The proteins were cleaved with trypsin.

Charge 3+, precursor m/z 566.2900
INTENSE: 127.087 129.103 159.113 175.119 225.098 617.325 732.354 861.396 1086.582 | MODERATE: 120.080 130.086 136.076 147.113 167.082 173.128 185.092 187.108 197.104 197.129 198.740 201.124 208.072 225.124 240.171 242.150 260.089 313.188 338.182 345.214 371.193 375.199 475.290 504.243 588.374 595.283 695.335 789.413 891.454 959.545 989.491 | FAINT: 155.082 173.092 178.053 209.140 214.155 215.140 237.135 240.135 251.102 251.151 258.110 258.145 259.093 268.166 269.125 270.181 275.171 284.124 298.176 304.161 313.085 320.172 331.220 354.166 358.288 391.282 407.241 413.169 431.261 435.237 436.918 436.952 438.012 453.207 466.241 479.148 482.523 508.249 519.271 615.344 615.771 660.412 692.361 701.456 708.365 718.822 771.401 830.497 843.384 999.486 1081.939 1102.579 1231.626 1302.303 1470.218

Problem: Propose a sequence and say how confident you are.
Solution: SHIQELKEDLEAER
P(correct): 99%

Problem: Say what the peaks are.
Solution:
y1: 175.119
a2: 197.104
b2: 225.098
y2: 304.161
b3-H2O: 320.172
b3: 338.182
int. IQE: 371.193
y3: 375.199
b4: 466.241
y4: 504.243
int. HIQE: 508.249
b5: 595.283
y5: 617.325
b6: 708.365
y6: 732.354
y7-H2O: 843.384
y7: 861.396
y8: 989.491
y9: 1102.579
y10: 1231.626

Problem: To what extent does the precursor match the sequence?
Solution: Since the calculated m/z is 566.2882, the error works out to +3.2 ppm.

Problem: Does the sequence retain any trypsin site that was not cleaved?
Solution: The enzyme failed to cut after K7, giving a count of 1.

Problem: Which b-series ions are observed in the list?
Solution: b2, b3, b4, b5 and b6.